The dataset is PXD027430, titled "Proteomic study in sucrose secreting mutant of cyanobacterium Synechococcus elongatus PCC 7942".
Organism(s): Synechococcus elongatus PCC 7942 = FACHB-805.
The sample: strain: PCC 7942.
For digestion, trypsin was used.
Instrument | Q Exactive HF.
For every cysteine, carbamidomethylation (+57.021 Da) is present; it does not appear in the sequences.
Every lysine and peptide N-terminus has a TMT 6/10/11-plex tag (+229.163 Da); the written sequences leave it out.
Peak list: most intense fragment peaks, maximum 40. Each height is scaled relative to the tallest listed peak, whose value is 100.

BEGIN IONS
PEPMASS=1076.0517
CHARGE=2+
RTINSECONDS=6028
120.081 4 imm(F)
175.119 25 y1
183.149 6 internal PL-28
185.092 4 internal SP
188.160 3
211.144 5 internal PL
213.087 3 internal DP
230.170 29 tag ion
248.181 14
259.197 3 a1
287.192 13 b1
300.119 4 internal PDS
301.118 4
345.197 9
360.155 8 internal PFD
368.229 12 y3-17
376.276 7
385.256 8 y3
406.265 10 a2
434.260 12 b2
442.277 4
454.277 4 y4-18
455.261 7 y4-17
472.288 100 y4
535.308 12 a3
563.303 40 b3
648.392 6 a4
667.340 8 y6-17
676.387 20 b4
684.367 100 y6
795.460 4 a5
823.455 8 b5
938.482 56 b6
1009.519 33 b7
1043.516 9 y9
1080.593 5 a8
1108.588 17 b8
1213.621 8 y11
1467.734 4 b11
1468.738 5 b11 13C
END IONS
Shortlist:
* GFELFDAVPFDPDSPLR [almost certain]
PTMs: only the fixed ones; Theoretical neutral mass: 2150.0887 Da; Matched intensity: 93%; Bond coverage: 12 of 16; Source protein: Nitrate import ATP-binding protein NrtC (nrtC, P38045); Location: 621-637; Protein's organism: Synechococcus elongatus; Observed mass: 2150.089 Da; Stretches of unproven order: P9-D11, P12-D13, P15-L16